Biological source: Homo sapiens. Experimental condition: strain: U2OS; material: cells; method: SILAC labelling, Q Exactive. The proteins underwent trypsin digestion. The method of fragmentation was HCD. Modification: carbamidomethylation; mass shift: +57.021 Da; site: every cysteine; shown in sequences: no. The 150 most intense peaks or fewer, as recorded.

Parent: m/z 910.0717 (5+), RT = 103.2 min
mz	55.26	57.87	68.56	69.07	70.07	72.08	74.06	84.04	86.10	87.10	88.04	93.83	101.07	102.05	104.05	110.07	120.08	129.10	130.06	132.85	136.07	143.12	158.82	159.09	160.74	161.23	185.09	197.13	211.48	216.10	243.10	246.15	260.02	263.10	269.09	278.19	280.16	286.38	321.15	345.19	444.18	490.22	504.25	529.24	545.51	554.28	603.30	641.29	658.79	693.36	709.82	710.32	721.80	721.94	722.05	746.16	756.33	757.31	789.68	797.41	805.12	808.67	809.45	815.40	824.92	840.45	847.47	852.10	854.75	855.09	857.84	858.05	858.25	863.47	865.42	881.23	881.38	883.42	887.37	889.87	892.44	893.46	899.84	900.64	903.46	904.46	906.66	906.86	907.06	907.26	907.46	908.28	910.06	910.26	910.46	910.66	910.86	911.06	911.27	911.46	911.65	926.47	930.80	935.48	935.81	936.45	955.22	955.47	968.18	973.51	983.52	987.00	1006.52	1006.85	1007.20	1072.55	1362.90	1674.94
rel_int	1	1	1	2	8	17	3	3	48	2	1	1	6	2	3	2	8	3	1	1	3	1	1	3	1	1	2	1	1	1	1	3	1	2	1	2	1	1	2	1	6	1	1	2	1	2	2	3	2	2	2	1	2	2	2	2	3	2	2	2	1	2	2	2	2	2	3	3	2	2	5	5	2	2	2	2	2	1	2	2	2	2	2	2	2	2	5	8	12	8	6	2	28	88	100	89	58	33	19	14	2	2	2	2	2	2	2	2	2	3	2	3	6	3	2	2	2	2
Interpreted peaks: y2 246.15; y4 504.25; y5 641.29; y5(2+) 321.15; y6 756.33; y7 887.37; y7(2+) 444.18; y9(2+) 529.24; y12(2+) 658.79; y15(2+) 815.40; y23(3+) 854.75; y24(3+) 892.44; y26(3+) 968.18; b2 263.10; b4 490.22; b5 603.30; b23(3+) 935.48; y17-H2O(2+) 936.45; b11-NH3(2+) 693.36; prec-NH3(5+) 906.66; prec(5+) 910.06; int. PS 185.09; int. SAG 216.10; int. QN 243.10; imm. P 70.07; imm. V 72.08; imm. T 74.06; imm. E-H2O 84.04; imm. L/I 86.10; imm. D 88.04; imm. Q 101.07; imm. E 102.05; imm. M 104.05; imm. H 110.07; imm. F 120.08; imm. W 159.09; imm. L/I isotope 87.10; y23(3+) isotope 855.09; prec-NH3(5+) isotope 906.86; prec-NH3(5+) 2nd isotope 907.06; prec-NH3(5+) 3rd isotope 907.26; prec(5+) isotope 910.26; prec(5+) 2nd isotope 910.46; prec(5+) 3rd isotope 910.66; b23(3+) isotope 935.81
Peptide candidates:
- FDVQLKDLEKWQNNLLPSRQFGFIVLTTSAGIMDHEEAR, 90%
Calculated mass: 4545.3115 Da; Matched intensity: 65%; Bonds covered: 15 of 38; Protein: Small ribosomal subunit protein uS8 (RPS15A, P62244); Organism: Homo sapiens; Observed mass: 4545.322 Da